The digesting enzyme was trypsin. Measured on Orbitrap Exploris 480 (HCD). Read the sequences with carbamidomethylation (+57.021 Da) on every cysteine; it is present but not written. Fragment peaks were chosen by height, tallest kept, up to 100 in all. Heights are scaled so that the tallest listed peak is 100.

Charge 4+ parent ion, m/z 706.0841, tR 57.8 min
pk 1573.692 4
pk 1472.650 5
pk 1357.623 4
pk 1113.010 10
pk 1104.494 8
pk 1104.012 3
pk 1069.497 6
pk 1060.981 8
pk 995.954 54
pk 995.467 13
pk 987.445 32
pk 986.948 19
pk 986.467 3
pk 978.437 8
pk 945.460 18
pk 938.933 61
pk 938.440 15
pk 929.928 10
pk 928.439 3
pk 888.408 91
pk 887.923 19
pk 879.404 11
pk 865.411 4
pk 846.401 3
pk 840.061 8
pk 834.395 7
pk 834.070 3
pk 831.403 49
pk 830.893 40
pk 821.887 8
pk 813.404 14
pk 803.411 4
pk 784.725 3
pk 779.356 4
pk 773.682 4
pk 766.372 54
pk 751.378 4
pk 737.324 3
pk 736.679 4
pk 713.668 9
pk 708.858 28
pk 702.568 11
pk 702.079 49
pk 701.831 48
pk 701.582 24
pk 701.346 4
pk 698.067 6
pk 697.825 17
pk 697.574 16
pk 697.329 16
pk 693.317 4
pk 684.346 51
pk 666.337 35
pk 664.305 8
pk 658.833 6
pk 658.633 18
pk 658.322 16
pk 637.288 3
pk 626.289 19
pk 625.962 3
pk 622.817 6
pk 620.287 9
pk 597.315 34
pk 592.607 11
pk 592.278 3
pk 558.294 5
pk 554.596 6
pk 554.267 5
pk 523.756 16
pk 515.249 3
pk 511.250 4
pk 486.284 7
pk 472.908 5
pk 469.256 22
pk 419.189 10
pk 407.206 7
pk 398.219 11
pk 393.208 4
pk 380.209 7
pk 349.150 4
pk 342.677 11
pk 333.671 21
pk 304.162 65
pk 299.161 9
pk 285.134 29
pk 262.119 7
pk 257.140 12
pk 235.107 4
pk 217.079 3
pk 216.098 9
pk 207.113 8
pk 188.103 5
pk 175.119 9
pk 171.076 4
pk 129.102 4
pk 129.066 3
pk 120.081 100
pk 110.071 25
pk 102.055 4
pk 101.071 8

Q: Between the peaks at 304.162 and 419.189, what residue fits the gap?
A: The gap amounts to 115.027; the matching residue is aspartate (D) at residue mass 115.027.

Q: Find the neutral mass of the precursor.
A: Multiplying (m/z − 1.00728) by 4 gives a neutral mass of 2820.307 Da.

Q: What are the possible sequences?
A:
1) HFLAQSFNTN(deam)EDTAEKLRSPDDER	0.98

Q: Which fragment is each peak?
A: 101.071: immonium Q | 102.055: immonium E | 110.071: immonium H | 120.081: immonium F | 175.119: y1 | 188.103: internal QS-CO | 207.113: internal SF-CO | 216.098: internal QS | 235.107: internal SF | 257.140: a2 | 262.119: internal FN | 285.134: b2 | 299.161: b5++ | 304.162: y2 | 333.671: b6-H2O++ | 342.677: b6++ | 349.150: internal SFN | 380.209: b3-H2O | 398.219: b3 | 407.206: b7-H2O++ | 419.189: y3 | 469.256: b4 | 472.908: y12+++ | 511.250: y13+++ | 515.249: b9-NH3++ | 523.756: b9++ | 554.267: y14+++ | 554.596: y14+++ isotope | 558.294: y9++ | 592.607: y15+++ | 597.315: b5 | 622.817: y10++ | 626.289: y16+++ | 664.305: y17+++ | 666.337: b6-H2O | 684.346: b6 | 701.582: precursor-H2O++++ | 701.831: precursor-NH3++++ | 702.079: precursor-NH3++++ isotope | 708.858: y12++ | 766.372: y13++ | 813.404: b7-H2O | 821.887: y14-H2O++ | 830.893: y14++ | 840.061: b22+++ | 846.401: y22+++ | 879.404: y15-H2O++ | 888.408: y15++ | 928.439: b8-NH3 | 929.928: y16-H2O++ | 938.933: y16++ | 945.460: b8 | 986.948: y17-H2O++ | 987.445: y17-NH3++ | 995.954: y17++ | 1060.981: y18-NH3++ | 1104.494: y19-NH3++ | 1113.010: y19++

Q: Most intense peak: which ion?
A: The ion at m/z 120.081 is immonium F, corresponding to the immonium ion of phenylalanine.

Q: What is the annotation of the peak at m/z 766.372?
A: The peak at m/z 766.372 is assigned to y13++, which represents the last 13 residues (DTAEKLRSPDDER), charge 2+.